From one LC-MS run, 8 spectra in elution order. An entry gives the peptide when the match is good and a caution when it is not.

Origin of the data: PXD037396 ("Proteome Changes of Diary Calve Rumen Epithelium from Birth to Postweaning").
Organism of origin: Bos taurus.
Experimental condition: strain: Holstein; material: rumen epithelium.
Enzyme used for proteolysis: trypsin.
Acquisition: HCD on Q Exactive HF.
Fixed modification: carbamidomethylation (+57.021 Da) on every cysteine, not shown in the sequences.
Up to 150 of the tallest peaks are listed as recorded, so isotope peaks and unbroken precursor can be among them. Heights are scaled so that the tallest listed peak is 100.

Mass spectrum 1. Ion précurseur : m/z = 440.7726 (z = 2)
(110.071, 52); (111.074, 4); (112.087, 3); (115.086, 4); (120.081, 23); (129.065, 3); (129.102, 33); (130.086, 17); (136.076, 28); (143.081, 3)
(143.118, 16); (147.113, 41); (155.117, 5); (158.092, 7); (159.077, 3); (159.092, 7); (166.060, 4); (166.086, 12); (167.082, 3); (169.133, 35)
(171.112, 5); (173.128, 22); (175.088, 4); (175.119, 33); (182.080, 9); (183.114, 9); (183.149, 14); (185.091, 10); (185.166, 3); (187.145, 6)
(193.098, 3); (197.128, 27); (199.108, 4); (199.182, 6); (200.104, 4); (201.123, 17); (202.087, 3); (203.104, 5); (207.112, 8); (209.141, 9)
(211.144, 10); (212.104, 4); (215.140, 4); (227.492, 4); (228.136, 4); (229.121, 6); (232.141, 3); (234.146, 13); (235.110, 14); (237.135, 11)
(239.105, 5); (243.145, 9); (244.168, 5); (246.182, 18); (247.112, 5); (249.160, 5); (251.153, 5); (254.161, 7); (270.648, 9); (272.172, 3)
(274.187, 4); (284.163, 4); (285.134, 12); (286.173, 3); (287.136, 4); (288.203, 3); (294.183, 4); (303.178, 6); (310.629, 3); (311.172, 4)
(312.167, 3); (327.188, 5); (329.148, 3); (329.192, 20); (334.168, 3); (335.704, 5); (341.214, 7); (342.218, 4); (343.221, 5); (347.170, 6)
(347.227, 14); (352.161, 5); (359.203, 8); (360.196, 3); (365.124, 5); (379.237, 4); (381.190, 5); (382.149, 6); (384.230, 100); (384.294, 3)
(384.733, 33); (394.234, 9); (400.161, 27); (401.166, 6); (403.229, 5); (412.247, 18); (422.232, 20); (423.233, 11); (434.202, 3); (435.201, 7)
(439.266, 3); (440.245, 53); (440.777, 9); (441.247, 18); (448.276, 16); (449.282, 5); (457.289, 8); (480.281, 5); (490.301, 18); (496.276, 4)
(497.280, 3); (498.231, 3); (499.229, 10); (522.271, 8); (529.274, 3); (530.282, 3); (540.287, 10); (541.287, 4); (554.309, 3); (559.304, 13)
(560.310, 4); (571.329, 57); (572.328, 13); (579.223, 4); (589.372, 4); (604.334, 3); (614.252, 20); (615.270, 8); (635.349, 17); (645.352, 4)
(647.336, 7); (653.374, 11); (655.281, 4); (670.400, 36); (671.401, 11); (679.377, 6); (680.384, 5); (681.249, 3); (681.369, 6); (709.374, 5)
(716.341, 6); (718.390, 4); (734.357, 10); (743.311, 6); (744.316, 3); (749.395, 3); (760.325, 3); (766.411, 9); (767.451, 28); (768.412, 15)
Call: unidentified

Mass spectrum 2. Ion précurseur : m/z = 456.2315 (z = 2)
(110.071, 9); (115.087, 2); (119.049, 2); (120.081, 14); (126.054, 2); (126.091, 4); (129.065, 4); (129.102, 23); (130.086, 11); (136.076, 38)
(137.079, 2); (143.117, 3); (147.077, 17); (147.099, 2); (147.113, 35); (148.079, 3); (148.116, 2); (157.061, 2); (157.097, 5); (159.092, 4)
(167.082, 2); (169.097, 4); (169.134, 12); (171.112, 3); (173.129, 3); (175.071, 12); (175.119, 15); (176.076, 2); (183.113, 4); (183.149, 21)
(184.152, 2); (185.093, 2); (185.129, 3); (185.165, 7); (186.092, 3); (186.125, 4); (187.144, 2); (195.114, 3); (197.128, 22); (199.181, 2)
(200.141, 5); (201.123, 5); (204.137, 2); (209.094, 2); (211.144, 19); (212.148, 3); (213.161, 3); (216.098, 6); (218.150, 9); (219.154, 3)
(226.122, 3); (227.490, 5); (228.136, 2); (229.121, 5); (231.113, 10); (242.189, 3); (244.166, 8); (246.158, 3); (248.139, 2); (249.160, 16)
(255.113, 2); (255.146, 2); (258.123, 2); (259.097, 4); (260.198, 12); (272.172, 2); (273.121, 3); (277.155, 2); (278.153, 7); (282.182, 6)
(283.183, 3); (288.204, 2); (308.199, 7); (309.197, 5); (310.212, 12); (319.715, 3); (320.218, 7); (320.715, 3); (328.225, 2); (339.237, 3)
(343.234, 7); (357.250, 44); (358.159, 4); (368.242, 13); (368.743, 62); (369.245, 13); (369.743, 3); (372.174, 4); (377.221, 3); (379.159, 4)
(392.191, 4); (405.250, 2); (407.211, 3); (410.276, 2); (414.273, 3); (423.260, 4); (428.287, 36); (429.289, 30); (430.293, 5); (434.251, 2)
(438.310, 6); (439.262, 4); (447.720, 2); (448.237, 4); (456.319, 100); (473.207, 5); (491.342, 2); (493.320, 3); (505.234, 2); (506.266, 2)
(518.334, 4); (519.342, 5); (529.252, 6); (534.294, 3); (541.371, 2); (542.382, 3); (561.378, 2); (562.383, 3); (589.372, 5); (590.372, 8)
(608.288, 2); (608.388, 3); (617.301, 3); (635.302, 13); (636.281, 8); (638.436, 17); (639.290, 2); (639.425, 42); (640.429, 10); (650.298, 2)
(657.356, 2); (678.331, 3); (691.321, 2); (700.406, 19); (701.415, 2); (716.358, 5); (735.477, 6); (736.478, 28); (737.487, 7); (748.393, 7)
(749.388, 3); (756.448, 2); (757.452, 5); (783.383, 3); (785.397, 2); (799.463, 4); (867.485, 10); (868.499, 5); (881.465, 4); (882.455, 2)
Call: YLEEVMK
How sure: moderate, 70%
Other contenders: YLDELMK (very weak, 10%); another sequence or form (very weak, 20%)
More than one sequence is compatible with the scan.
What each peak is, assuming the first:
m/z 136.076: imm. Y
m/z 147.113: y1
m/z 129.102: y1-H2O
m/z 249.160: a2
m/z 635.302: y5
m/z 130.086: y1-NH3
m/z 278.153: y2
m/z 748.393: y6
m/z 617.301: y5-H2O
m/z 377.221: y3
m/z 137.079: imm. Y isotope
m/z 447.720: prec-NH3++
m/z 277.155: b2
m/z 506.266: y4
m/z 148.116: y1 isotope

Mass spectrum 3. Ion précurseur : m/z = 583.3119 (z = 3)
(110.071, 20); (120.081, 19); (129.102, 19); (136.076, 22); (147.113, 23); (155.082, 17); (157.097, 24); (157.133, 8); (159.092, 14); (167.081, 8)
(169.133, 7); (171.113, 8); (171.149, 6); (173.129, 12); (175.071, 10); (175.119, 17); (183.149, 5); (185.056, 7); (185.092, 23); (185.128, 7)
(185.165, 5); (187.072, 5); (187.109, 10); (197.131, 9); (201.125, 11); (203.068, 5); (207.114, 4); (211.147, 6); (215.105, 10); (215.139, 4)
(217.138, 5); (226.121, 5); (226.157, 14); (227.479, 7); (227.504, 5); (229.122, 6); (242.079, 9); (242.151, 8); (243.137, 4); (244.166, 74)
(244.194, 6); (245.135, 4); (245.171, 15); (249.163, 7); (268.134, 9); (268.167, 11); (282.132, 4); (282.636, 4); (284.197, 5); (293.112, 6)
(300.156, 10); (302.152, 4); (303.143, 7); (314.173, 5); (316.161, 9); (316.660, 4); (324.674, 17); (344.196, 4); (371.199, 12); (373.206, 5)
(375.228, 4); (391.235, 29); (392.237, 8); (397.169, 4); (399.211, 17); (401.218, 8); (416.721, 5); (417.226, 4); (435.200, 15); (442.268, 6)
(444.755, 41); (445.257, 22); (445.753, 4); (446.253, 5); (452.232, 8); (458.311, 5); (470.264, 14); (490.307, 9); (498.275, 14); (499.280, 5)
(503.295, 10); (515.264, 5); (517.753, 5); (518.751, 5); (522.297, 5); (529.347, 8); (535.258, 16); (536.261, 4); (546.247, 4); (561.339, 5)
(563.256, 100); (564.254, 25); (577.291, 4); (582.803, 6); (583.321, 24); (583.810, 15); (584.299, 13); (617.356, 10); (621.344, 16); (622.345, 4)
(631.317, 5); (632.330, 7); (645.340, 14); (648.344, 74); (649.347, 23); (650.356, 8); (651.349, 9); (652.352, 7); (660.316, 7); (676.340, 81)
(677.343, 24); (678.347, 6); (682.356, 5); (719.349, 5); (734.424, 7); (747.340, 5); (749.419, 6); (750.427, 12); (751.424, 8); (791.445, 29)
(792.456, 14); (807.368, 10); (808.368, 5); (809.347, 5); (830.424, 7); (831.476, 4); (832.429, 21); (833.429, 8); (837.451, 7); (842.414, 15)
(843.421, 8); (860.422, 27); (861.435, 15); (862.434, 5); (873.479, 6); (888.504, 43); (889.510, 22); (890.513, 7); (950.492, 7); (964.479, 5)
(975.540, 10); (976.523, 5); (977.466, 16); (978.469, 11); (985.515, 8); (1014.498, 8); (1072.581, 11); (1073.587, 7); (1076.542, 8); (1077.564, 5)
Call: no reliable match

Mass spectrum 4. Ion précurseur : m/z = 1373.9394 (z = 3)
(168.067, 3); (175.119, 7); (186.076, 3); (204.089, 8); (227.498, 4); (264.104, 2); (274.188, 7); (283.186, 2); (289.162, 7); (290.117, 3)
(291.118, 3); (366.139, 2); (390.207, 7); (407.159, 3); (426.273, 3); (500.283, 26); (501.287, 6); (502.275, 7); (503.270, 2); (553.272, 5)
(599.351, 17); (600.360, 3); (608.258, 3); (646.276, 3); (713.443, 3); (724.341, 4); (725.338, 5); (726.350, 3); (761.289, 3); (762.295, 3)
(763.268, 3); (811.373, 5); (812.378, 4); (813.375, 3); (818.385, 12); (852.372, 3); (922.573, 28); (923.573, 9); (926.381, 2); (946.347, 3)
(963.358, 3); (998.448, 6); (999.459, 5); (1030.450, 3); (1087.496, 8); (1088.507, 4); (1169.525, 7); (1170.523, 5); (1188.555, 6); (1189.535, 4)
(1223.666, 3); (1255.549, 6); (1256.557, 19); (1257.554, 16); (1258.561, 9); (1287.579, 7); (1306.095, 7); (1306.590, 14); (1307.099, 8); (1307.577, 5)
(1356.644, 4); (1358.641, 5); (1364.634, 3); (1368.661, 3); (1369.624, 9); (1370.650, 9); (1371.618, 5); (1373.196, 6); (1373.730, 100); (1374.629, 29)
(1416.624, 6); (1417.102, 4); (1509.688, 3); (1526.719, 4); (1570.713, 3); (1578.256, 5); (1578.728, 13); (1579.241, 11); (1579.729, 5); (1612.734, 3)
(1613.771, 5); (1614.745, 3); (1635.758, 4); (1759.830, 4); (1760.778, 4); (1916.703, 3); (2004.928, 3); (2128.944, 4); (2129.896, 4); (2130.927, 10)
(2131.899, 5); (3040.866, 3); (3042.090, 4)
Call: unassigned

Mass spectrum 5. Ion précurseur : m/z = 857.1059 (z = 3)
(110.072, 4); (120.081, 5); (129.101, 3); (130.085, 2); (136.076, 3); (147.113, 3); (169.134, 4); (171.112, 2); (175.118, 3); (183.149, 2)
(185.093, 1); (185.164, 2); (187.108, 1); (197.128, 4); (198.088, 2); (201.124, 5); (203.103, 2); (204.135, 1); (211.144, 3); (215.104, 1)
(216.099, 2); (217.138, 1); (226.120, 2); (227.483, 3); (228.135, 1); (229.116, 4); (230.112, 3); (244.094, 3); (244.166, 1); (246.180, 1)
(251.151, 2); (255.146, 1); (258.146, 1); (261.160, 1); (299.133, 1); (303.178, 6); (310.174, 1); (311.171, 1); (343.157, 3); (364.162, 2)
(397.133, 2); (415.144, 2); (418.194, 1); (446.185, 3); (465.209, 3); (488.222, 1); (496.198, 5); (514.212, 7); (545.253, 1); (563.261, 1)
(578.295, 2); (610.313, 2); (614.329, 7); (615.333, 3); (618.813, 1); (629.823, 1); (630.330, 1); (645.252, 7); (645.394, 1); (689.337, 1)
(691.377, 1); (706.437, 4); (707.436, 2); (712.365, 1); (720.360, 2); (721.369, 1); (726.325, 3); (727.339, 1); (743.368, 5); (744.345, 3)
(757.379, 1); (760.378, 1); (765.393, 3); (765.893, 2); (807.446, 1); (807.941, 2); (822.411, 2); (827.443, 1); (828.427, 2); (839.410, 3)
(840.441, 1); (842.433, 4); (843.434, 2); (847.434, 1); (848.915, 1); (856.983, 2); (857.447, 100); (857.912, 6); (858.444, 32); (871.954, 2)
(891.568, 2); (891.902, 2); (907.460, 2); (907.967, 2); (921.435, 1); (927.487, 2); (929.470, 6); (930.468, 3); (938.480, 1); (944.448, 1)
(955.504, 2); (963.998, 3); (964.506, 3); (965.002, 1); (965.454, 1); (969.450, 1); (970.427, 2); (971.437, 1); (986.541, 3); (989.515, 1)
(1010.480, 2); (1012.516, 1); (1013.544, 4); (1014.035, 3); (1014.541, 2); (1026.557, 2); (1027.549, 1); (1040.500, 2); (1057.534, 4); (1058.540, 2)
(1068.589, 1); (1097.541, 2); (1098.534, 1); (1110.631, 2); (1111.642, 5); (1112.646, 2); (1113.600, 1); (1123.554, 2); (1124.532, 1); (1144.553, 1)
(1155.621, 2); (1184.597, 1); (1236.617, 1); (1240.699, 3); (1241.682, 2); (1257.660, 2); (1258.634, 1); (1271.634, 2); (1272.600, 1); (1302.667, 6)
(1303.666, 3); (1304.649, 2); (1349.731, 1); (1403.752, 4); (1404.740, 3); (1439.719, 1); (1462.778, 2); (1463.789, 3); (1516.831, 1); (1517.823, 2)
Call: AVFPQNGLVVSSVDVQSVEPVDQR
How sure: strong, 90%
Chemical formula: C112H181N31O38; From protein: Major vault protein (MVP, Q3SYU9); Protein's organism: Bos taurus; Order not fixed by the main ion series: A1-V2, F3-L8, V10-V13, D14-V15, P20-D22
What each peak is:
m/z 614.329: y5
m/z 929.470: y8
m/z 303.178: y2
m/z 743.368: y6
m/z 120.081: imm. F
m/z 1057.534: y9
m/z 842.433: y7
m/z 615.333: y5 isotope
m/z 930.468: y8 isotope
m/z 175.118: y1
m/z 843.434: y7 isotope
m/z 720.360: y13-H2O++
m/z 1040.500: y9-NH3
m/z 1058.540: y9 isotope
m/z 822.411: y15++
m/z 171.112: b2
m/z 1271.634: y11
m/z 871.954: y16++
m/z 827.443: b8
m/z 1439.719: y13-H2O

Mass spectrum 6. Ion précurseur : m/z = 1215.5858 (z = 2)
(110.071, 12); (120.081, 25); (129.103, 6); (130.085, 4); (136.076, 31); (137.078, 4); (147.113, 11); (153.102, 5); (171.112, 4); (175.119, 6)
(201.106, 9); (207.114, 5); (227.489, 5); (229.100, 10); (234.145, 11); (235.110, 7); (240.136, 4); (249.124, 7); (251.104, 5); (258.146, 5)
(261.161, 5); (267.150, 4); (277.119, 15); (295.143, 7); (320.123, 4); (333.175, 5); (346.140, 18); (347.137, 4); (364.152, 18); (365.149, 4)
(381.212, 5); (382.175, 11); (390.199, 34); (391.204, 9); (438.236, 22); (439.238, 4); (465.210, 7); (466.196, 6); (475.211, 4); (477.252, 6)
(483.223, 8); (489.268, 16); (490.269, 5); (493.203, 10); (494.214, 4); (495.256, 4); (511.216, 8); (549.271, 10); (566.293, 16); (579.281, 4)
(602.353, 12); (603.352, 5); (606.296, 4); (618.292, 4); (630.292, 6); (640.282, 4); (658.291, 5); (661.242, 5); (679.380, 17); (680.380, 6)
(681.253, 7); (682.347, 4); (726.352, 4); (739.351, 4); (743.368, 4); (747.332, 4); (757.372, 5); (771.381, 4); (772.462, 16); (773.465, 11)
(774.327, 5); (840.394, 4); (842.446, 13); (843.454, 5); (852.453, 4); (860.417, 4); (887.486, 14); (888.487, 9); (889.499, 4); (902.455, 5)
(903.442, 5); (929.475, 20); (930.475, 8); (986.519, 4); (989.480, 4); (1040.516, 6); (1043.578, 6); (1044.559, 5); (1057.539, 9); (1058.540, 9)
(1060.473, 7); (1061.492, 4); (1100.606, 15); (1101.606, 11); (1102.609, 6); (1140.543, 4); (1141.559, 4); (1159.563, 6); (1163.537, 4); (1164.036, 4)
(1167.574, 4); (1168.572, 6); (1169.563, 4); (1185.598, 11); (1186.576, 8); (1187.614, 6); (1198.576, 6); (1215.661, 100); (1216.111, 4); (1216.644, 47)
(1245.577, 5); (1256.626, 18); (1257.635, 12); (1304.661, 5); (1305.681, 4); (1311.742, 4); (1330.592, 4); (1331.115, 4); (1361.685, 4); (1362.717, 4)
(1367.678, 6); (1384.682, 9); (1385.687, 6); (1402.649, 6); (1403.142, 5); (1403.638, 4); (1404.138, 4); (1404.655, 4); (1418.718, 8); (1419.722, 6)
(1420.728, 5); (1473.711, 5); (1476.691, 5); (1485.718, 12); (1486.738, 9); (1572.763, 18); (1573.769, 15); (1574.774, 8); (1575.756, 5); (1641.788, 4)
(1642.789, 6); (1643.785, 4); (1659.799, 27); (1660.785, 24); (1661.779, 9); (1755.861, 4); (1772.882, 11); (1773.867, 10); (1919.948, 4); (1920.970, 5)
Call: VDVSLDGGLTWQVAELEGEEQR
How sure: weak, 55%
Other contenders: another sequence or form (weak, 45%)
What each peak is:
m/z 1060.473: y9
m/z 1159.563: y10
m/z 175.119: y1
m/z 1473.711: y12
m/z 1141.559: y10-H2O
m/z 747.332: y6
m/z 618.292: y5
m/z 860.417: y7
m/z 743.368: b8

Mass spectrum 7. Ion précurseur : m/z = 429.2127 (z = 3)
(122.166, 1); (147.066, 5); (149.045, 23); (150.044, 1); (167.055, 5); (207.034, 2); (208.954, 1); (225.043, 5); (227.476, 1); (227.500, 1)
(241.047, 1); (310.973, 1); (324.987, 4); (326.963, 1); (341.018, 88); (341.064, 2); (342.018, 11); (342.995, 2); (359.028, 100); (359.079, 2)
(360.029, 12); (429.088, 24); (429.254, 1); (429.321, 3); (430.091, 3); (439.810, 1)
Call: unknown

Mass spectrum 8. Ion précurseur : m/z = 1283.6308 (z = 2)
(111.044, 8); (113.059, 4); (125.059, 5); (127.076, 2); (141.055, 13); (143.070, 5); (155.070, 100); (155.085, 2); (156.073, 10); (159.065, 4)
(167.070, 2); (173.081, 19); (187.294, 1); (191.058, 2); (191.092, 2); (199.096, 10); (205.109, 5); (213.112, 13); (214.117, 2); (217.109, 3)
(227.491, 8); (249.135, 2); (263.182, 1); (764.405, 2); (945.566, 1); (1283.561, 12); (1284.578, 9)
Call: unassigned